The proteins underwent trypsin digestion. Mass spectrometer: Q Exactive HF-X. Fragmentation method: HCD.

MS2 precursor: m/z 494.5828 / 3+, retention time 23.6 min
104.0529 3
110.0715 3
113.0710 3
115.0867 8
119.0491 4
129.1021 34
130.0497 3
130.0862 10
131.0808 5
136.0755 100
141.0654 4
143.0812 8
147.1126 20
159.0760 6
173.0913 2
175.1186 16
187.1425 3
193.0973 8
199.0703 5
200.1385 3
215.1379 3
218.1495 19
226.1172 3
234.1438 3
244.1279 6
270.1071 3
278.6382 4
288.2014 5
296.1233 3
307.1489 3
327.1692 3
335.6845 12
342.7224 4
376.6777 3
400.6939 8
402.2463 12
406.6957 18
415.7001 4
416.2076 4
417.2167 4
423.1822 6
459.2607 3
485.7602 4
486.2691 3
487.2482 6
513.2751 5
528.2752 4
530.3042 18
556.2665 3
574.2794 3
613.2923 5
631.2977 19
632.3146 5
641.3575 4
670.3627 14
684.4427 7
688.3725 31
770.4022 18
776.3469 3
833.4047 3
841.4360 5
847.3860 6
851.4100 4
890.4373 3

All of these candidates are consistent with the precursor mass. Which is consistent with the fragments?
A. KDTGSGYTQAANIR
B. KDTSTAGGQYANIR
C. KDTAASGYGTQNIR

C. The b and y ions that match come to 5 for A, 5 for B and 11 for C.

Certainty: 99%
Marked peaks: 136.0755 Y immonium, 688.3725 y6, 631.2977 b7, 530.3042 y4, 175.1186 y1, 670.3627 y6-H2O, 402.2463 y3, 335.6845 y6-H2O^2, 115.0867 int. AA-CO, 143.0812 int. AA, 487.2482 b5, 159.0760 int. AS, 244.1279 b2, 131.0808 int. AS-CO, 613.2923 b7-H2O, 288.2014 y2, 513.2751 y4-NH3, 416.2076 b4, 278.6382 b6-H2O^2, 417.2167 y7-H2O^2, 141.0654 int. AS-H2O, 556.2665 b6-H2O, 307.1489 b7-H2O^2, 776.3469 b8-H2O, 226.1172 b2-H2O, 890.4373 y8-H2O, 327.1692 b3-H2O, 574.2794 b6, 173.0913 b3^2